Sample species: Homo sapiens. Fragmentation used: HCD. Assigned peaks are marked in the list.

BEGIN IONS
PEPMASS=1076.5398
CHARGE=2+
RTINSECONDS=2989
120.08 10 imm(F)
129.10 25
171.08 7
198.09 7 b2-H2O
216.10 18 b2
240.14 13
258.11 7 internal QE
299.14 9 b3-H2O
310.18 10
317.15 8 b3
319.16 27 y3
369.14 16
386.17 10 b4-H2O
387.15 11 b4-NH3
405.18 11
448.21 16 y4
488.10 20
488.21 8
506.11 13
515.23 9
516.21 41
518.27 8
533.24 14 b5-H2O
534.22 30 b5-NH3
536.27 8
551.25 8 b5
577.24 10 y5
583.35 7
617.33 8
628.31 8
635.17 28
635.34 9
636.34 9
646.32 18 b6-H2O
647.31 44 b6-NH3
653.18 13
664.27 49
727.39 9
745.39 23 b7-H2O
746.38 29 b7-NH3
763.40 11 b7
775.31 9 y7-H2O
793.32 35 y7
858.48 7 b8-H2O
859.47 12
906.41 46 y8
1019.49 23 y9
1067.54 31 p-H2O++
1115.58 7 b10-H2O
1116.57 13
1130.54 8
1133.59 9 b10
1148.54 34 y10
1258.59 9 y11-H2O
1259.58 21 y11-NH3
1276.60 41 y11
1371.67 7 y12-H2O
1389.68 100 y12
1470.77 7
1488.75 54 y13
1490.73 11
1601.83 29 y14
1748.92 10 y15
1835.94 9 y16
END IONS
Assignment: QSTSFLVLQEILESEEKGD
Posterior probability: 99%
Modified residues: none
Formula: C93H150N22O36
Explained intensity: 68%
Taxon: Homo sapiens
Order not shown by the fragments: Q1-S2, E13-S14, K17-D19